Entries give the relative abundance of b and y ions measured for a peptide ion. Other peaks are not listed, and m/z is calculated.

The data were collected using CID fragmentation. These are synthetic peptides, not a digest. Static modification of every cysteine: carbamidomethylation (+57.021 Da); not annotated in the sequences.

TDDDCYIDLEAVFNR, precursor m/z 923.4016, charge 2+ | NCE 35
289.162 -> I=5.7 = y2
332.109 -> I=1.3 = b3
436.230 -> I=72.7 = y3
447.136 -> I=5.1 = b4
482.248 -> I=0.1 = y8²⁺
535.299 -> I=30.4 = y4
538.790 -> I=0.1 = y9²⁺
606.336 -> I=62.7 = y5
607.166 -> I=20.0 = b5
620.322 -> I=0.2 = y10²⁺
700.337 -> I=1.4 = y11²⁺
735.378 -> I=52.4 = y6
757.851 -> I=0.9 = y12²⁺
770.230 -> I=19.6 = b6
848.462 -> I=27.8 = y7
883.314 -> I=35.6 = b7
963.489 -> I=100.0 = y8
998.341 -> I=17.4 = b8
1076.573 -> I=50.0 = y9
1111.425 -> I=22.5 = b9
1239.637 -> I=23.9 = y10
1240.467 -> I=37.8 = b10
1311.505 -> I=20.4 = b11
1399.667 -> I=8.5 = y11
1410.573 -> I=52.6 = b12
1514.694 -> I=1.5 = y12
1557.641 -> I=8.1 = b13
1629.721 -> I=1.7 = y13
1671.684 -> I=3.1 = b14
1744.748 -> I=0.1 = y14

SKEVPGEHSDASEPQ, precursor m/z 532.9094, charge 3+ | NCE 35
216.134 -> I=0.1 = b2
244.129 -> I=18.4 = y2
271.153 -> I=0.1 = b5²⁺
345.177 -> I=0.1 = b3
373.172 -> I=0.3 = y3
432.714 -> I=0.1 = b8²⁺
444.245 -> I=1.1 = b4
460.204 -> I=0.2 = y4
476.230 -> I=0.1 = b9²⁺
541.298 -> I=0.1 = b5
569.262 -> I=1.9 = b11²⁺
577.241 -> I=0.4 = y11²⁺
598.320 -> I=0.1 = b6
612.778 -> I=4.6 = b12²⁺
626.776 -> I=0.1 = y12²⁺
677.299 -> I=100.0 = b13²⁺
691.297 -> I=0.2 = y13²⁺
725.826 -> I=6.0 = b14²⁺
864.421 -> I=0.1 = b8
870.359 -> I=0.1 = y8
1066.480 -> I=0.1 = b10
1153.476 -> I=0.1 = y11
1353.592 -> I=0.1 = b13

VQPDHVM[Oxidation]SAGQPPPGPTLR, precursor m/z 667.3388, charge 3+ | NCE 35
195.129 -> I=0.2 = y3²⁺
228.134 -> I=4.1 = b2
243.655 -> I=0.3 = y4²⁺
272.166 -> I=0.1 = y5²⁺
288.203 -> I=0.1 = y2
320.692 -> I=5.2 = y6²⁺
325.187 -> I=0.1 = b3
369.219 -> I=9.1 = y7²⁺
389.251 -> I=0.1 = y3
412.192 -> I=0.1 = b7²⁺
417.745 -> I=100.0 = y8²⁺
440.214 -> I=0.1 = b4
455.708 -> I=0.1 = b8²⁺
481.775 -> I=1.4 = y9²⁺
486.303 -> I=1.1 = y4
491.227 -> I=1.3 = b9²⁺
510.285 -> I=1.1 = y10²⁺
519.737 -> I=2.7 = b10²⁺
543.325 -> I=1.9 = y5
545.804 -> I=0.2 = y11²⁺
577.273 -> I=0.4 = b5
583.767 -> I=33.4 = b11²⁺
589.320 -> I=0.9 = y12²⁺
632.293 -> I=11.7 = b12²⁺
640.378 -> I=8.4 = y6
662.838 -> I=0.1 = y13²⁺
676.341 -> I=0.3 = b6
712.372 -> I=0.4 = y14²⁺
729.346 -> I=0.1 = b14²⁺
737.430 -> I=13.6 = y7
757.856 -> I=0.1 = b15²⁺
806.383 -> I=0.3 = b16²⁺
823.377 -> I=1.0 = b7
834.483 -> I=41.7 = y8
856.907 -> I=0.3 = b17²⁺
886.941 -> I=27.1 = y17²⁺
910.409 -> I=0.4 = b8
913.449 -> I=0.5 = b18²⁺
950.970 -> I=0.1 = y18²⁺
962.542 -> I=0.4 = y9
981.446 -> I=2.6 = b9
1019.563 -> I=1.1 = y10
1038.467 -> I=1.9 = b10
1090.600 -> I=0.1 = y11
1166.526 -> I=32.0 = b11
1263.579 -> I=0.1 = b12

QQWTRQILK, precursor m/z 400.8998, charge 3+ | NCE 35
147.113 -> I=11.7 = y1
187.144 -> I=2.6 = y3²⁺
251.173 -> I=0.8 = y4²⁺
257.124 -> I=2.7 = b2
260.197 -> I=9.3 = y2
329.224 -> I=47.4 = y5²⁺
350.680 -> I=23.7 = b5²⁺
373.281 -> I=6.6 = y3
379.748 -> I=85.3 = y6²⁺
414.709 -> I=0.4 = b6²⁺
443.204 -> I=0.5 = b3
471.251 -> I=4.6 = b7²⁺
472.787 -> I=100.0 = y7²⁺
501.340 -> I=10.0 = y4
527.793 -> I=22.0 = b8²⁺
536.817 -> I=9.7 = y8²⁺
544.251 -> I=0.2 = b4
657.441 -> I=0.2 = y5
700.353 -> I=0.8 = b5
828.411 -> I=0.2 = b6
941.495 -> I=0.1 = b7
944.568 -> I=0.1 = y7

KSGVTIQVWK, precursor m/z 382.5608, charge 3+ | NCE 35
137.081 -> I=0.2 = b3²⁺
147.113 -> I=4.9 = y1
167.100 -> I=0.3 = y2²⁺
216.634 -> I=3.5 = y3²⁺
237.140 -> I=4.6 = b5²⁺
273.156 -> I=0.9 = b3
280.663 -> I=42.0 = y4²⁺
293.682 -> I=24.4 = b6²⁺
333.192 -> I=15.2 = y2
337.205 -> I=14.9 = y5²⁺
357.711 -> I=34.8 = b7²⁺
372.224 -> I=13.2 = b4
387.729 -> I=2.2 = y6²⁺
407.245 -> I=10.5 = b8²⁺
432.261 -> I=57.5 = y3
437.263 -> I=1.6 = y7²⁺
473.272 -> I=66.2 = b5
500.285 -> I=12.4 = b9²⁺
509.290 -> I=3.7 = y9²⁺
560.319 -> I=100.0 = y4
586.356 -> I=31.4 = b6
673.403 -> I=4.6 = y5
714.414 -> I=4.5 = b7
774.451 -> I=0.4 = y6
813.483 -> I=0.9 = b8
873.519 -> I=0.1 = y7
999.562 -> I=0.1 = b9

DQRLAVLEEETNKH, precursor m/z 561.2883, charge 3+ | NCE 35
156.077 -> I=0.3 = y1
244.093 -> I=13.6 = b2
250.135 -> I=3.0 = y4²⁺
257.143 -> I=2.7 = b4²⁺
284.172 -> I=8.9 = y2
314.656 -> I=7.7 = y5²⁺
342.195 -> I=11.4 = b6²⁺
379.177 -> I=10.7 = y6²⁺
398.215 -> I=13.3 = y3
400.194 -> I=6.2 = b3
443.699 -> I=13.8 = y7²⁺
463.259 -> I=14.2 = b8²⁺
499.262 -> I=34.8 = y4
500.241 -> I=27.5 = y8²⁺
513.278 -> I=35.7 = b4
527.780 -> I=32.5 = b9²⁺
549.775 -> I=100.0 = y9²⁺
584.315 -> I=30.4 = b5
585.293 -> I=15.3 = y10²⁺
592.301 -> I=25.6 = b10²⁺
628.305 -> I=28.7 = y5
641.836 -> I=22.9 = y11²⁺
642.825 -> I=7.7 = b11²⁺
683.383 -> I=77.0 = b6
719.886 -> I=46.9 = y12²⁺
757.348 -> I=27.2 = y6
763.894 -> I=41.5 = b13²⁺
796.468 -> I=25.9 = b7
886.390 -> I=17.3 = y7
925.510 -> I=17.5 = b8
999.474 -> I=4.8 = y8
1054.553 -> I=4.9 = b9
1098.543 -> I=0.5 = y9
1169.580 -> I=0.8 = y10
1183.595 -> I=1.9 = b10
1284.643 -> I=1.1 = b11
1398.686 -> I=0.5 = b12

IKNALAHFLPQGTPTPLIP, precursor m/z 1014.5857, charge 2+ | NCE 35
342.239 -> I=0.9 = y3
356.229 -> I=0.2 = b3
439.292 -> I=2.6 = y4
540.339 -> I=1.5 = y5
540.350 -> I=1.5 = b5
553.329 -> I=0.4 = b10²⁺
611.388 -> I=0.5 = b6
637.392 -> I=2.4 = y6
738.440 -> I=0.8 = y7
748.446 -> I=1.7 = b7
795.444 -> I=2.8 = b15²⁺
795.461 -> I=2.8 = y8
843.970 -> I=2.6 = b16²⁺
893.996 -> I=0.5 = y17²⁺
895.515 -> I=5.9 = b8
900.512 -> I=19.0 = b17²⁺
923.520 -> I=11.4 = y9
957.054 -> I=100.0 = b18²⁺
1008.599 -> I=2.8 = b9
1105.652 -> I=5.8 = b10
1133.656 -> I=3.2 = y11
1233.710 -> I=2.4 = b11
1280.725 -> I=0.3 = y12
1290.732 -> I=0.6 = b12
1391.779 -> I=7.3 = b13
1417.784 -> I=0.5 = y13
1488.821 -> I=0.6 = y14
1488.832 -> I=0.6 = b14
1589.880 -> I=3.5 = b15
1672.942 -> I=0.5 = y16
1686.933 -> I=0.2 = b16

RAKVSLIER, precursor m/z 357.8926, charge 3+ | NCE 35
175.119 -> I=15.3 = y1
178.624 -> I=0.3 = b3²⁺
209.126 -> I=4.6 = y3²⁺
228.146 -> I=25.1 = b2
228.158 -> I=25.1 = b4²⁺
265.668 -> I=3.5 = y4²⁺
271.674 -> I=7.5 = b5²⁺
304.162 -> I=35.4 = y2
309.184 -> I=3.5 = y5²⁺
328.216 -> I=12.6 = b6²⁺
384.758 -> I=3.0 = b7²⁺
417.246 -> I=100.0 = y3
422.766 -> I=1.7 = y7²⁺
449.279 -> I=4.5 = b8²⁺
455.309 -> I=25.6 = b4
458.285 -> I=3.7 = y8²⁺
530.330 -> I=30.4 = y4
542.341 -> I=3.4 = b5
617.362 -> I=29.0 = y5
655.425 -> I=2.3 = b6
716.430 -> I=1.8 = y6
768.509 -> I=0.1 = b7
844.525 -> I=0.2 = y7